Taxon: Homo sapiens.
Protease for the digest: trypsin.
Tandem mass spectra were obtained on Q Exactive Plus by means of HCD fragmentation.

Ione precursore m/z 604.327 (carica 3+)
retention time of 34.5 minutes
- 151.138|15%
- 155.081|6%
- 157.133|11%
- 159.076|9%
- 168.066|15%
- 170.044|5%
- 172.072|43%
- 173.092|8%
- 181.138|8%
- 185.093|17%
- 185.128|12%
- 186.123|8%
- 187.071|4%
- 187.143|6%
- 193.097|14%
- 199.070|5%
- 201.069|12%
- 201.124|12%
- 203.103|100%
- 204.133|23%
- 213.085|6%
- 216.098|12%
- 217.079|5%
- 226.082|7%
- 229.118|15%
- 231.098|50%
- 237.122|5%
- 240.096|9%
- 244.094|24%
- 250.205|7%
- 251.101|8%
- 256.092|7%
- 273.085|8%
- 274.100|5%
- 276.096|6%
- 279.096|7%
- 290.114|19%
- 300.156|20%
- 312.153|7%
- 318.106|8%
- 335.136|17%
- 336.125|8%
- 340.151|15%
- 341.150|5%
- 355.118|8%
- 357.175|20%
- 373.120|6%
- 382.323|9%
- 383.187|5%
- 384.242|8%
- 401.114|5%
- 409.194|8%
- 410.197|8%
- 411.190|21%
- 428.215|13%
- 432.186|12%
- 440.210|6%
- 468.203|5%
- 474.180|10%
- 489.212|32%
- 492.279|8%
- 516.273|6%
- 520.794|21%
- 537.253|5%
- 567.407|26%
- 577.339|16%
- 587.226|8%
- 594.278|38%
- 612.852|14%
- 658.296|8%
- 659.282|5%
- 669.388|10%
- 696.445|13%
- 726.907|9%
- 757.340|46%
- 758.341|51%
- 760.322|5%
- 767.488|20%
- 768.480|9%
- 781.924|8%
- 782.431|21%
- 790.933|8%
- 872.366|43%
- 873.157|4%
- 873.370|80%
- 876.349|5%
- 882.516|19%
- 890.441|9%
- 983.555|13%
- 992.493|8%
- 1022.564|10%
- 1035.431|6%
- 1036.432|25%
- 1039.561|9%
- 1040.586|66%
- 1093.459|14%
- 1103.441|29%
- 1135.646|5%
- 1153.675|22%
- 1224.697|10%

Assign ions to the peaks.
mz,ion
151.138,y_1
250.205,y_2
382.323,y_3
567.407,y_5
696.445,y_6
767.488,y_7
384.242,y_7++
882.516,y_8
983.555,y_9
492.279,y_9++
1040.586,y_10
520.794,y_10++
1153.675,y_11
577.339,y_11++
1224.697,y_12
612.852,y_12++
669.388,y_13++
726.907,y_14++
790.933,y_15++
231.098,b_2
474.180,b_4
658.296,b_6
1022.564,y_10-H2O
1135.646,y_11-H2O
781.924,y_15-H2O++
782.431,y_15-NH3++
213.085,b_2-H2O
341.150,b_3-H2O
203.103,a_2
256.092,int(GTD-H2O)
274.100,int(GTD)
300.156,int(DLA)
357.175,int(QDL)
428.215,int(QDLA)

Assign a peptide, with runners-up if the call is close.
TEQDLALGTDAEGQK[+4.0251]VK[+4.0251] (prob. 99%)

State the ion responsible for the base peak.
The peak at m/z 203.103 belongs to a_2, i.e. the first 2 residues (TE), charge 1+, minus CO.